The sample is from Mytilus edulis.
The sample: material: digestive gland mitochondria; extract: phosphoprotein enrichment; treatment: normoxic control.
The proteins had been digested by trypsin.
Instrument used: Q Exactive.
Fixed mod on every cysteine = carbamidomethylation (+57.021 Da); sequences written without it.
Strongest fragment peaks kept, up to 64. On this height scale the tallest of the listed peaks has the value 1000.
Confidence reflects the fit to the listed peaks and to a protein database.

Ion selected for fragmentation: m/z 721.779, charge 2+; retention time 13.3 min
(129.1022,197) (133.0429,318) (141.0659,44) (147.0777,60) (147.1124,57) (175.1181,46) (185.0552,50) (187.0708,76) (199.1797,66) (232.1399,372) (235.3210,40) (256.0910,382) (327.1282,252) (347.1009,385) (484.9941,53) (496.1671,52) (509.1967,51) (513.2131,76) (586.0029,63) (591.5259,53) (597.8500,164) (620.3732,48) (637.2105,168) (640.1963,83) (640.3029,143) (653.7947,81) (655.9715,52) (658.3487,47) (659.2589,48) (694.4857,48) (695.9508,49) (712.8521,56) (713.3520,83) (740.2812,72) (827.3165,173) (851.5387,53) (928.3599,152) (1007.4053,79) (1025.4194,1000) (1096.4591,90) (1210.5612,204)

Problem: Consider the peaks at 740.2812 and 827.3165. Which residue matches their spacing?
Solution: Observed 87.0353, residue mass 87.0320, matched to serine (S).

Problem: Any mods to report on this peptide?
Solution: None.

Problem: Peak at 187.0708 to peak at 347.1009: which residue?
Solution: Gap: 160.0301 | Match: cysteine (C) with carbamidomethylation | Residue mass: 160.0306

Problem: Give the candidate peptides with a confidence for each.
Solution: ADCAPTSSGSCSDK
ID confidence: 99%

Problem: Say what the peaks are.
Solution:
129.1022 → y(1)-H2O
133.0429 → immonium C(cam)
147.1124 → y(1)
187.0708 → b(2)
347.1009 → b(3)
509.1967 → y(4)
513.2131 → y(10) 2+
740.2812 → y(7)
827.3165 → y(8)
928.3599 → y(9)
1007.4053 → y(10)-H2O
1025.4194 → y(10)
1096.4591 → y(11)

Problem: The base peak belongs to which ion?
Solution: mz=1025.4194; ion=y(10); description=the last 10 residues (PTSSGSCSDK), charge 1+

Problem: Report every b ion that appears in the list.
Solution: b2 and b3.